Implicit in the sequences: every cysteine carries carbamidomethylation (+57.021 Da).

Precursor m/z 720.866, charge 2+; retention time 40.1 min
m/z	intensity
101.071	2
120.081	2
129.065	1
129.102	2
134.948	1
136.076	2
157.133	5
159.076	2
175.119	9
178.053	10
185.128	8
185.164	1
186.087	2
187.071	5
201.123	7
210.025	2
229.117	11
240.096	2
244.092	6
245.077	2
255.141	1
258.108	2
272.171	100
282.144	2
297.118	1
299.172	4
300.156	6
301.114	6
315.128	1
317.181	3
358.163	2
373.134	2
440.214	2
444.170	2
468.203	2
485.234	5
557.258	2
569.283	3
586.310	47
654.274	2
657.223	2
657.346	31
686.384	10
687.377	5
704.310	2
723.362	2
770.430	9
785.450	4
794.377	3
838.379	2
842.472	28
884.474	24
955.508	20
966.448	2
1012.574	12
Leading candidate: LDEQANLAPWQR
Estimated probability: 0.99
Elemental formula: C63H97N19O20; Monoisotopic mass: 1439.7157 Da; Backbone bonds with an ion: 8 of 11; Protein: Cysteine desulfurase (RAM_01225, A0A9R0NQH3); Position in protein: 113-124; Order not shown by the fragments: L1-D2, P9-Q11
Annotated peaks: 175.119 = y1 +R | 586.310 = y4 +PWQ | 657.346 = y5 +A | 770.430 = y6 +L | 884.474 = y7 +N | 955.508 = y8 +A | 229.117 = b2 +LD | 358.163 = b3 +E | 557.258 = b5 +QA | 569.283 = y4-NH3 | 654.274 = b6-NH3 | 201.123 = a2 | 299.172 = int(ANL) | 373.134 = int(DEQ) | 444.170 = int(DEQA) | 101.071 = imm. Q
Probably co-isolated: LADQGIGVTVVDPR (2+), giving 185.128 = b2 | 272.171 = y2 | 300.156 = b3 | 485.234 = b5 | 686.384 = y6 | 785.450 = y7 | 842.472 = y8 | 1012.574 = y10

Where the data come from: This one is from Amycolatopsis mediterranei S699. Experimental condition: material: cells. Digestion enzyme: trypsin. Instrument of acquisition: Q Exactive.